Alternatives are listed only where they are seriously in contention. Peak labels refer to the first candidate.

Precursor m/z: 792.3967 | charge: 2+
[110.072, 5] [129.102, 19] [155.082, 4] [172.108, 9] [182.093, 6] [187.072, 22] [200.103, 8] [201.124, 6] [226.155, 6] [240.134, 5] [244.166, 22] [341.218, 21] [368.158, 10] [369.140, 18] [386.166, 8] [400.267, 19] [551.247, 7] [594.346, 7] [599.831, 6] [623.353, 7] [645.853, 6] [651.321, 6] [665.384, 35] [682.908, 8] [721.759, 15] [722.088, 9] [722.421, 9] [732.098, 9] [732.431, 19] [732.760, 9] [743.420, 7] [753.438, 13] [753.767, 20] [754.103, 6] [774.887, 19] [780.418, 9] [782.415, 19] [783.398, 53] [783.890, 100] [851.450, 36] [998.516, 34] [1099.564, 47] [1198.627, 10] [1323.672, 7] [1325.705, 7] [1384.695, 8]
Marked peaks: 244.166 [y_2 +PK], 400.267 [y_3 +R], 594.346 [y_4 +H(cam)], 665.384 [y_5 +A], 780.418 [y_6 +D], 851.450 [y_7 +A], 998.516 [y_8 +F], 1099.564 [y_9 +T], 1198.627 [y_10 +V], 1384.695 [y_12 +GE], 200.103 [b_2 +QA], 386.166 [b_4 +GE], 129.102 [y_1-H2O], 226.155 [y_2-H2O], 182.093 [b_2-H2O], 368.158 [b_4-H2O], 369.140 [b_4-NH3], 172.108 [a_2], 783.398 [prec-H2O^2+], 783.890 [prec-NH3^2+], 187.072 [internal GE], 201.124 [internal VT], 110.072 [imm. H]
Peptide matches:
  QAGEVTFADAH(cam)RPK	0.90
Calculated monoisotopic mass: 1582.7852 Da | Precursor error: -4.0 ppm | Backbone bonds with an ion: 10 of 13 | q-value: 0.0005 | Measured neutral mass: 1582.779 Da | Residues whose order the peaks leave open: Q1-A2, G3-E4, P13-K14

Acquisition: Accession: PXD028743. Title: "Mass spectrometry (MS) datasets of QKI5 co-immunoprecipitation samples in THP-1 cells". The sample was sourced from Homo sapiens. Conditions of this sample: strain: THP-1; material: nuclear lysate; treatment: anti-QKI5 immunoprecipitation. Digestion protease: trypsin. Precursors were fragmented using HCD; instrument: Q Exactive.